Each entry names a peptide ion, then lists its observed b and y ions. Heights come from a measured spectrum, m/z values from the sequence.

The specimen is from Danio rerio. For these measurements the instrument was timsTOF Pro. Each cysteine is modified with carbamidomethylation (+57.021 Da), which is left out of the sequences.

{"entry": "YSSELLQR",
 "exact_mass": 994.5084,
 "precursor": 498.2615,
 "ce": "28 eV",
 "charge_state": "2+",
 "mz": [303.178,416.262,529.346,658.388,745.420,832.452],
 "i": [0.09,0.09,1.00,0.26,0.83,0.18],
 "annotation": ["y2","y3","y4","y5","y6","y7"]}

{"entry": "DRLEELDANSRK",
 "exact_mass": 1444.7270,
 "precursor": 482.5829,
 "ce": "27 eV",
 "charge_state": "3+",
 "mz": [257.635,272.135,288.167,303.214,322.156,345.680,385.219,390.246,402.222,466.743,471.730,504.289,514.262,575.326,643.305,650.318,690.353,756.389,803.437,871.416,932.480,942.453],
 "i": [0.13,0.04,0.10,0.10,0.08,0.21,0.13,0.11,0.12,0.11,0.10,0.29,0.57,0.27,1.00,0.12,0.27,0.08,0.08,0.13,0.04,0.03],
 "annotation": ["b4²⁺","b2","y5²⁺","y2","b5²⁺","y6²⁺","b3","y3","y7²⁺","y8²⁺","b8²⁺","y4","b4","y5","b5","b11²⁺","y6","b6","y7","b7","y8","b8"]}

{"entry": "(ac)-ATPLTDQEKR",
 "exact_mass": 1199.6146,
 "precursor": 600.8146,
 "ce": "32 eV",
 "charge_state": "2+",
 "mz": [215.103,303.214,312.155,432.257,526.287,560.315,675.342,776.390,889.474,986.527,1087.574],
 "i": [0.32,0.40,0.17,0.15,0.39,0.77,1.00,0.73,0.63,0.15,0.06],
 "annotation": ["b2","y2","b3","y3","b5","y4","y5","y6","y7","y8","y9"]}

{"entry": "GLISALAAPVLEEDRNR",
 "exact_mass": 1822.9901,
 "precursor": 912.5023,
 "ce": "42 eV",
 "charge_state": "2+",
 "mz": [284.197,289.162,442.266,445.263,555.350,560.290,626.387,689.333,697.424,931.459,1127.580,1198.617,1269.655],
 "i": [0.44,0.29,0.81,0.83,0.62,0.75,0.65,0.90,1.00,0.79,0.79,0.48,1.00],
 "annotation": ["b3","y2","b5","y3","b6","y4","b7","y5","b8","y7","y9","y10","y11"]}

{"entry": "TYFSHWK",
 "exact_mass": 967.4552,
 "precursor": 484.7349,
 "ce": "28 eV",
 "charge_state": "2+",
 "mz": [265.118,333.192,412.187,470.251,499.219,557.283,704.352,822.357,867.415],
 "i": [0.07,0.15,0.05,0.39,0.30,0.26,1.00,0.05,0.14],
 "annotation": ["b2","y2","b3","y3","b4","y4","y5","b6","y6"]}

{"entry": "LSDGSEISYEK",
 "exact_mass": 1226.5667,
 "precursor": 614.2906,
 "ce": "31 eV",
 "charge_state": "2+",
 "mz": [276.155,439.219,526.251,589.246,639.335,702.330,768.377,789.362,855.409,912.431,1027.458,1114.490],
 "i": [0.28,0.14,1.00,0.22,0.06,0.23,0.26,0.07,0.28,0.32,0.20,0.20],
 "annotation": ["y2","y3","y4","b6","y5","b7","y6","b8","y7","y8","y9","y10"]}

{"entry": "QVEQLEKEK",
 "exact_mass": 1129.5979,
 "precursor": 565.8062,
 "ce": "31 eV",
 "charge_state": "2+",
 "mz": [228.134,276.155,357.177,404.250,485.235,533.293,598.320,646.377,727.362,774.436,903.478,984.500,1002.547],
 "i": [0.32,0.64,0.66,1.00,0.52,0.99,0.16,0.69,0.49,0.31,0.60,0.10,0.43],
 "annotation": ["b2","y2","b3","y3","b4","y4","b5","y5","b6","y6","y7","b8","y8"]}

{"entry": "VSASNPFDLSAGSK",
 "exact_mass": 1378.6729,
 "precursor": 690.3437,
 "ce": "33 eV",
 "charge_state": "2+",
 "mz": [234.145,258.145,291.166,345.177,362.203,449.235,459.220,562.320,677.346,818.368,824.415,921.468,1035.510,1122.543,1193.580,1280.612],
 "i": [0.26,0.56,0.72,0.54,1.00,0.24,0.81,0.18,0.47,0.58,0.12,0.63,0.26,0.12,0.26,0.29],
 "annotation": ["y2","b3","y3","b4","y4","y5","b5","y6","y7","b8","y8","y9","y10","y11","y12","y13"]}

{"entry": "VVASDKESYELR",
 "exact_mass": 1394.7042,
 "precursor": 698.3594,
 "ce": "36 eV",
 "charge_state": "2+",
 "mz": [199.144,270.181,288.203,357.213,417.246,472.240,580.309,600.335,667.341,729.378,796.384,816.410,924.479,979.473,1039.505,1108.516,1126.537,1197.575,1296.643],
 "i": [0.27,0.26,0.88,0.22,0.59,0.40,0.35,0.28,0.85,0.26,1.00,0.13,0.62,0.25,0.20,0.19,0.23,0.30,0.10],
 "annotation": ["b2","b3","y2","b4","y3","b5","y4","b6","y5","b7","y6","b8","y7","b9","y8","b10","y9","y10","y11"]}

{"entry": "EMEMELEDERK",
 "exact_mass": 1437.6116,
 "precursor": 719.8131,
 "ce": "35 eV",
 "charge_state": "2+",
 "mz": [261.090,303.214,390.133,432.257,521.173,547.283,650.216,676.326,763.300,789.410,892.343,918.453,1049.493,1178.536],
 "i": [0.17,0.52,1.00,0.73,0.26,0.30,0.32,0.85,0.21,0.41,0.26,0.42,0.14,0.06],
 "annotation": ["b2","y2","b3","y3","b4","y4","b5","y5","b6","y6","b7","y7","y8","y9"]}

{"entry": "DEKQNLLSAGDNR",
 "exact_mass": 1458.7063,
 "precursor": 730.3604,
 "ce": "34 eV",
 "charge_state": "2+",
 "mz": [245.077,289.162,373.172,404.189,461.210,501.230,532.247,615.273,619.279,728.357,732.363,841.441,845.448,928.473,959.490,1056.532,1087.549,1171.559],
 "i": [0.40,0.44,0.31,0.33,0.45,0.22,0.35,0.06,0.67,0.42,0.81,0.32,0.28,0.26,1.00,0.19,0.19,0.20],
 "annotation": ["b2","y2","b3","y3","y4","b4","y5","b5","y6","b6","y7","b7","y8","b8","y9","b10","y10","b11"]}